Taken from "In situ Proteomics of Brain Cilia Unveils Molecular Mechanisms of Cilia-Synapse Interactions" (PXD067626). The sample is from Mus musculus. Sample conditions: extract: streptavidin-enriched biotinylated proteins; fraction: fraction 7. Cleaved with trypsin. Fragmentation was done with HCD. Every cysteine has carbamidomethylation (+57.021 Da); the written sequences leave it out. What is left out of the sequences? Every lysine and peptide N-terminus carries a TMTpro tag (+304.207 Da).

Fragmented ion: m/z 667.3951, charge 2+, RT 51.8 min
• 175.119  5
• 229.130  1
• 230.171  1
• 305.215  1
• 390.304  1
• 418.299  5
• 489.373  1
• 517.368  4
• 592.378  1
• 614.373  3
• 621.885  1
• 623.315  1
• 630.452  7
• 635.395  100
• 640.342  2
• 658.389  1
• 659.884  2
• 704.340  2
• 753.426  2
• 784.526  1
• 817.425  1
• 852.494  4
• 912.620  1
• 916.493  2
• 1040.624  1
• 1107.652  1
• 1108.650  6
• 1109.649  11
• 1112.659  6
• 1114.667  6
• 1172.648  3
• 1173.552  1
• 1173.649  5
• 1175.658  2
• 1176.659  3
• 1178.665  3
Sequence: LVLPGM[Oxidation]VER, 0.50 / IVLPGM[Oxidation]VER, 0.50
I/L variants: identical fragment masses.
Peak labels, taking the likeliest candidate:
m/z 175.119: y1
m/z 305.215: cleaved tag
m/z 390.304: a1
m/z 418.299: b1
m/z 489.373: a2
m/z 517.368: b2
m/z 630.452: b3
m/z 635.395: p-CH4SO²⁺
m/z 640.342: y6-CH4SO
m/z 658.389: p-H2O²⁺
m/z 704.340: y6
m/z 753.426: y7-CH4SO
m/z 784.526: b5
m/z 817.425: y7
m/z 852.494: y8-CH4SO
m/z 916.493: y8